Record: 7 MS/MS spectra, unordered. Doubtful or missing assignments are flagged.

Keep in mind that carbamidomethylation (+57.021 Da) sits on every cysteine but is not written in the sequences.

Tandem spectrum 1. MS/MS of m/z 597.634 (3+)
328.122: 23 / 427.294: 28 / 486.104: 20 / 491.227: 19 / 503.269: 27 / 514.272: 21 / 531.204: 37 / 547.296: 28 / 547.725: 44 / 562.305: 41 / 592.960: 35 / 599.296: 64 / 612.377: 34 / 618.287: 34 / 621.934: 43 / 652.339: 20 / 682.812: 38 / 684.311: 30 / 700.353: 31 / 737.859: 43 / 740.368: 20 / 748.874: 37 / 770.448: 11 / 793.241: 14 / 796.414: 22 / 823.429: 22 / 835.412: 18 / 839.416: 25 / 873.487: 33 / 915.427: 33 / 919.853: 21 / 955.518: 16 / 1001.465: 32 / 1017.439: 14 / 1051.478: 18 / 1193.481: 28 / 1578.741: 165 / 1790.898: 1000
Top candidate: IVK(hib)EAYPDHTQFEK, low
Peak labels:
1790.898  prec+
1578.741  y(12)+
682.812  y(11)++
618.287  y(10)++
1001.465  y(8)+
427.294  b(3)+
839.416  y(13)++
652.339  y(5)+

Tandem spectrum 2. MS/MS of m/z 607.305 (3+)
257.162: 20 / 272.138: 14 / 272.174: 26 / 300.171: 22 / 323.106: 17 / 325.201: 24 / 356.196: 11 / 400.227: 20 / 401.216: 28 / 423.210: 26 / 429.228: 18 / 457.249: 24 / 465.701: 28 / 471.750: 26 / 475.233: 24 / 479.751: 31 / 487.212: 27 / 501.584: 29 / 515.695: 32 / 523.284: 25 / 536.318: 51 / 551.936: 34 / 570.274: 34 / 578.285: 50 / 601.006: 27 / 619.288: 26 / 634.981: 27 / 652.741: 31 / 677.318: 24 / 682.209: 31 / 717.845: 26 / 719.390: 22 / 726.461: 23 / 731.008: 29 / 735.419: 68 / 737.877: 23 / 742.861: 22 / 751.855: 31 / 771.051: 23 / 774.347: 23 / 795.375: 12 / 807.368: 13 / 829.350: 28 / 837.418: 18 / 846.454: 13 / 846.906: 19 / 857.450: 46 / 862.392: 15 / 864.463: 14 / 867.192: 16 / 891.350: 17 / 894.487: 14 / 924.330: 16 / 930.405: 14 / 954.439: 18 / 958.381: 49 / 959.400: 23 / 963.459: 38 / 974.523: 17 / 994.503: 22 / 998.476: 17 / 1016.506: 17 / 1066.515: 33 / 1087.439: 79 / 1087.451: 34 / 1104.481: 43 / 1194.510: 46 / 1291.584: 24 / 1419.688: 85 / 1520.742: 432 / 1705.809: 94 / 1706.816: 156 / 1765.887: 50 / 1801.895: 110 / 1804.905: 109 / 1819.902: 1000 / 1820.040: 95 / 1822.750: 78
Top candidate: unidentified

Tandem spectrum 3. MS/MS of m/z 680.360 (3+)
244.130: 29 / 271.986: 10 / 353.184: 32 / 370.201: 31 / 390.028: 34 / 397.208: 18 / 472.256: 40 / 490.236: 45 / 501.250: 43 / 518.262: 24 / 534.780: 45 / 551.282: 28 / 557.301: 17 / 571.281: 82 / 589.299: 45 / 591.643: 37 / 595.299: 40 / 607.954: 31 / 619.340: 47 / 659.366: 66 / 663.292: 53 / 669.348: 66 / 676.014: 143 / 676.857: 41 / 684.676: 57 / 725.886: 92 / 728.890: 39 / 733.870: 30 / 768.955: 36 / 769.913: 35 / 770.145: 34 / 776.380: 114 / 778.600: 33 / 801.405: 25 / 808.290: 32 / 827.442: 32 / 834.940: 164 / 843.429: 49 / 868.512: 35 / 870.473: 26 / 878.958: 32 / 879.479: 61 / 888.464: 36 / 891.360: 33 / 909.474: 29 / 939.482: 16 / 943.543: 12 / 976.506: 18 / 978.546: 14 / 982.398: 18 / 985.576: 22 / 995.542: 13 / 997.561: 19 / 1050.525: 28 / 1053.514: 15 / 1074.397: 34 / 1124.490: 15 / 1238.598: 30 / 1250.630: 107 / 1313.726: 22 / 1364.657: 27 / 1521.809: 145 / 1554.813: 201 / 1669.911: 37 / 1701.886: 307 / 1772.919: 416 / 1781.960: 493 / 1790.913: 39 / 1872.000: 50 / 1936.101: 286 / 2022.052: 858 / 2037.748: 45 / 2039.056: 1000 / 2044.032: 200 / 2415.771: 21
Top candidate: EQLFAVNHDK(hib)LTSVSHK, high
Modifications: hydroxyisobutyrylation on K10 | Theoretical neutral mass: 2038.0484 Da | Backbone bonds with an ion: 8 of 16 | Protein match: Presequence protease, mitochondrial (Pitrm1, Q8K411)
Peak labels:
2039.056  prec+
1781.960  y(15)+
834.940  b(14)++
1521.809  y(13)+
776.380  b(13)-H2O++
1250.630  b(10)-H2O+
725.886  y(12)++
571.281  b(5)-H2O+
619.340  y(10)++
589.299  b(5)+
353.184  b(3)-H2O+
518.262  b(4)+
985.576  y(8)+
557.301  y(5)+
939.482  b(8)+

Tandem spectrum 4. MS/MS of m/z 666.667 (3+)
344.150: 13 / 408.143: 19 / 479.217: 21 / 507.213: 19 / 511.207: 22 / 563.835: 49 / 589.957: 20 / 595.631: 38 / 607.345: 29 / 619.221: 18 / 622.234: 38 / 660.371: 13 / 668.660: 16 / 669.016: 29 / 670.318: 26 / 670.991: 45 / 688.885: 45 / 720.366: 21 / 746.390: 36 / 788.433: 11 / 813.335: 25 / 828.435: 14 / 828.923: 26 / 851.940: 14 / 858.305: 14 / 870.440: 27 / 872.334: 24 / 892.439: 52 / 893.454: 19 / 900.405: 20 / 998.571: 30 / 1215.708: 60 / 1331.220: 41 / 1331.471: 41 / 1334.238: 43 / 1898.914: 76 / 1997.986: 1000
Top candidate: VDEYDYSKPIQGQQK(lac)K, high
Modifications: lactylation on K15 | Theoretical neutral mass: 1996.9742 Da | Backbone bonds with an ion: 10 of 15 | Protein match: Succinate dehydrogenase [ubiquinone] flavoprotein subunit, mitochondrial (Sdha, Q8K2B3)
Peak labels:
1997.986  prec+
1898.914  y(15)+
892.439  y(14)++
563.835  y(9)++
688.885  y(11)++
622.234  b(5)+
746.390  y(12)++
998.571  y(8)+
607.345  y(10)++
872.334  b(7)+
479.217  a(4)+
507.213  b(4)+
408.143  DEY internal
660.371  y(5)+
344.150  b(3)+
788.433  y(6)+

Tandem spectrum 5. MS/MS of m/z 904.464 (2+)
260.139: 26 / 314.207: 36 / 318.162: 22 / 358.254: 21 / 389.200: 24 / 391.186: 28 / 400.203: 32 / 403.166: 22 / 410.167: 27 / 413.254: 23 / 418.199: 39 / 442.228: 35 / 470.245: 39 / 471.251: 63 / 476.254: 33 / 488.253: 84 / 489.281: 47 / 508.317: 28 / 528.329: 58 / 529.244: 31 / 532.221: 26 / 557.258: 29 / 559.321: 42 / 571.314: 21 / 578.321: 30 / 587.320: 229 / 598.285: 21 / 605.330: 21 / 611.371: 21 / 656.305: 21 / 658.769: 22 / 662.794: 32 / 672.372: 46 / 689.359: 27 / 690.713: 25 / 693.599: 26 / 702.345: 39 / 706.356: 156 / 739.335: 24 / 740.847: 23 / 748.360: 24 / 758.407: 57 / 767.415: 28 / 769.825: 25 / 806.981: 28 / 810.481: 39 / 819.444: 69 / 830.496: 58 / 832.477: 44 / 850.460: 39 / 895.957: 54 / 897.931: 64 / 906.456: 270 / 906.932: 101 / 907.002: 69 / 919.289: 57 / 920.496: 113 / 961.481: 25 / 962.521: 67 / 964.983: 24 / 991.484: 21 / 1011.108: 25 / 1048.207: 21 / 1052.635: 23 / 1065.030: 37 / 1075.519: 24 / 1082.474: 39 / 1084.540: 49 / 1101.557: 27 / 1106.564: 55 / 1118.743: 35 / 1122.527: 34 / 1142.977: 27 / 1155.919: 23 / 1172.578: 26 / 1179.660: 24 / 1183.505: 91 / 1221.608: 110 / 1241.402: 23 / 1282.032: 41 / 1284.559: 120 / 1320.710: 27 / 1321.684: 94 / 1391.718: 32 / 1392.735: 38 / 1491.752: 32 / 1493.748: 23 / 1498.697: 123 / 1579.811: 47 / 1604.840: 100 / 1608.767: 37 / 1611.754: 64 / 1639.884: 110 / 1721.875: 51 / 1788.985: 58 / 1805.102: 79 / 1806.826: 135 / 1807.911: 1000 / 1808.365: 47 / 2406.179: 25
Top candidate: AMLTAVDWTLTK(hib)DEK, moderate; AMLTAVDWTLTKDEK(hib), very low
The doubt is over which residue is modified.
Peak labels, taking the likeliest candidate:
1807.911  prec+
587.320  b(6)+
706.356  y(5)+
920.496  y(7)+
1221.608  y(9)+
488.253  b(5)+
819.444  y(6)+
1106.564  y(8)+
895.957  prec-NH3++
1084.540  b(10)-H2O+
702.345  b(7)+
470.245  b(5)-H2O+
1391.718  y(11)+
391.186  y(3)+

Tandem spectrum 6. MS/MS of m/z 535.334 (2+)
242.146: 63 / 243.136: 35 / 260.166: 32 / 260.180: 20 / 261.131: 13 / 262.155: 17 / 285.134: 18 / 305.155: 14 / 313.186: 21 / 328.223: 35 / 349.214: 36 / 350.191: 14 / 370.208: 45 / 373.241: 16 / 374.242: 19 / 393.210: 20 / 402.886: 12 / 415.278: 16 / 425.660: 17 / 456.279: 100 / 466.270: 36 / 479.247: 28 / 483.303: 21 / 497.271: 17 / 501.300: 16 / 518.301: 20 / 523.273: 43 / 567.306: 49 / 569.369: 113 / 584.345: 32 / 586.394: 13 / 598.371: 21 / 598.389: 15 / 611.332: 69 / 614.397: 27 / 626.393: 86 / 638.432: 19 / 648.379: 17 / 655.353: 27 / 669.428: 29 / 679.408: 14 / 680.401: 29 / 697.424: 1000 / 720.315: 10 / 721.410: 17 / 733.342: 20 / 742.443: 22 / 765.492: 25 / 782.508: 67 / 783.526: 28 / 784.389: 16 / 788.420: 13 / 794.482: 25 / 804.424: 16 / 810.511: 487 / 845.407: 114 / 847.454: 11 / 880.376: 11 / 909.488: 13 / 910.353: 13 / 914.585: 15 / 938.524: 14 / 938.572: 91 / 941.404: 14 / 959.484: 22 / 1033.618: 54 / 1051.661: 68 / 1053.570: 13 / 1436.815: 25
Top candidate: LK(hib)QIGALQL, moderate
Peak labels:
697.424  b(6)+
810.511  b(7)+
569.369  b(4)+
456.279  b(3)+
938.572  b(8)+
626.393  b(5)+
370.208  QIGA internal
349.214  b(6)++
328.223  b(2)+
243.136  y(2)-NH3+
669.428  a(6)+
680.401  b(6)-NH3+
614.397  y(6)+
742.443  y(7)+
313.186  ALQ internal
373.241  y(3)+
501.300  y(5)+
598.389  a(5)+
679.408  b(6)-H2O+

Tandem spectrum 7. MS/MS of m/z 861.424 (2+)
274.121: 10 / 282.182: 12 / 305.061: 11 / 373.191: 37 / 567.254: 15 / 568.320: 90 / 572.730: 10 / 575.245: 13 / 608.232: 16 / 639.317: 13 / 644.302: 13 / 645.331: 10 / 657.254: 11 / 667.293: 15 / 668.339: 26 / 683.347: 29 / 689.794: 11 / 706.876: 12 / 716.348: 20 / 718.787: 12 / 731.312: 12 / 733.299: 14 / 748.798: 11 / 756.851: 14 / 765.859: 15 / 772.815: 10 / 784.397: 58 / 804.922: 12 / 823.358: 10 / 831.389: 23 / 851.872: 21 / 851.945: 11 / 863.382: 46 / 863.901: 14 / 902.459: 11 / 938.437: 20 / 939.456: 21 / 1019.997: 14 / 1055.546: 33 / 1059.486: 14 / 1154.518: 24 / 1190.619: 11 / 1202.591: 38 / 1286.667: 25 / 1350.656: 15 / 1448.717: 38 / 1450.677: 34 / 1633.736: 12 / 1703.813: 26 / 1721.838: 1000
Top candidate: LCVFM(ox)GK(hib)TDPQAPR, high
Modifications: oxidation on M5 and hydroxyisobutyrylation on K7 | Theoretical neutral mass: 1720.8277 Da | Backbone bonds with an ion: 8 of 13
Peak labels:
1721.838  prec+
568.320  y(5)+
784.397  y(7)+
1448.717  y(12)+
1202.591  y(10)+
373.191  b(3)+
1450.677  b(12)+
1055.546  y(9)+
683.347  y(6)+
1154.518  b(9)+
938.437  b(7)+
716.348  y(12)-NH3++
667.293  b(5)+
765.859  b(13)-NH3++
274.121  b(2)+

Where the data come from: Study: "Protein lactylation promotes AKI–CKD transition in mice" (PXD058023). The biological material was derived from Mus musculus. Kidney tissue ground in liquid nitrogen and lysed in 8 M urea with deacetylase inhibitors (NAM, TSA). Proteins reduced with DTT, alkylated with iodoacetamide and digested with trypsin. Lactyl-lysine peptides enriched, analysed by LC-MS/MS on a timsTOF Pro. Digestion protease: trypsin. Acquired on timsTOF Pro. Fragments with a clear isotope pattern were recalculated as singly charged ions.